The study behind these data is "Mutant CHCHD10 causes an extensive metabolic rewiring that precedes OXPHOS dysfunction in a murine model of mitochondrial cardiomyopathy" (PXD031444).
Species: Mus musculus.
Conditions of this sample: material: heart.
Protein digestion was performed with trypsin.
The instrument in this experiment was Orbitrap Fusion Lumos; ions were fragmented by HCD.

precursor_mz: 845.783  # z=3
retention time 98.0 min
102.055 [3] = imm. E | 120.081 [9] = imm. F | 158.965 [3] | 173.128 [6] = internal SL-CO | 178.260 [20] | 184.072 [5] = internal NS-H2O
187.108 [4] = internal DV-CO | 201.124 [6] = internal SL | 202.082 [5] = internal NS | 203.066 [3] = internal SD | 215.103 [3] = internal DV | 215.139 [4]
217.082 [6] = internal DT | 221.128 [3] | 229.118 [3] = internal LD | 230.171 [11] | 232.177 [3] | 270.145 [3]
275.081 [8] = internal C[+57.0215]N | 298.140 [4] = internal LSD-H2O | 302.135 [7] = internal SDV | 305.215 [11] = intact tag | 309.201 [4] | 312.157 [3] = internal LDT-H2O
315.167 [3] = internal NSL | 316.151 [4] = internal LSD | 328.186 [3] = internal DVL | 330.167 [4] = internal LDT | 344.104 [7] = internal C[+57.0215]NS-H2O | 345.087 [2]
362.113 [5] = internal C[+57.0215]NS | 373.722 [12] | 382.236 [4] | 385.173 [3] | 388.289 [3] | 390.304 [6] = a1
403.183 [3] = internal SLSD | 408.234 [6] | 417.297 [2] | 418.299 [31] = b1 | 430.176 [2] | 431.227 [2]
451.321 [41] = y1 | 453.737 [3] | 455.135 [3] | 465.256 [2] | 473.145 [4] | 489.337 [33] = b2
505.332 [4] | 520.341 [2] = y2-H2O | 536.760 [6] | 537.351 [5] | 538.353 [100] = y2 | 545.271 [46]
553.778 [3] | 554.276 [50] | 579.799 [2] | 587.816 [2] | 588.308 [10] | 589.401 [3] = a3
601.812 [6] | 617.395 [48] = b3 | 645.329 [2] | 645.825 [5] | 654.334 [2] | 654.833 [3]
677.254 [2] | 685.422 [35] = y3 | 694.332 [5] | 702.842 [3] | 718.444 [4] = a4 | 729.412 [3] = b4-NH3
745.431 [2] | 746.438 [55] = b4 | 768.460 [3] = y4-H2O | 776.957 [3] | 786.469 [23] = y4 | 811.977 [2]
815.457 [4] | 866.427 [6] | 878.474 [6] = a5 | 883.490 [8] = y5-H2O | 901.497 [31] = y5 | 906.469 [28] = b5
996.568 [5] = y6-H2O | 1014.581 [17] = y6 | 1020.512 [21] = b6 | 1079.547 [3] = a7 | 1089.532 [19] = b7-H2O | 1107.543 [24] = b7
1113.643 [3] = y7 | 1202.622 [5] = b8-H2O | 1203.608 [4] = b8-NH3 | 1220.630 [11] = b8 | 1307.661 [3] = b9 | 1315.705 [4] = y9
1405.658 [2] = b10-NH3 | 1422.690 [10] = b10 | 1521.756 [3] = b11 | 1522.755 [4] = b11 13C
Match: [+304.2071]-LAQEC[+57.0215]NSLSDVLDTFSK[+304.2071] (0.99)
Modified residues: a TMTpro tag on the N-terminus, carbamidomethylation on C5 and a TMTpro tag on K17 | Molecular formula: C97[13C]14H181N23[15N]4O37S | Theoretical neutral mass: 2534.3183 Da | Explained intensity: 72% | Measured neutral mass: 2534.327 Da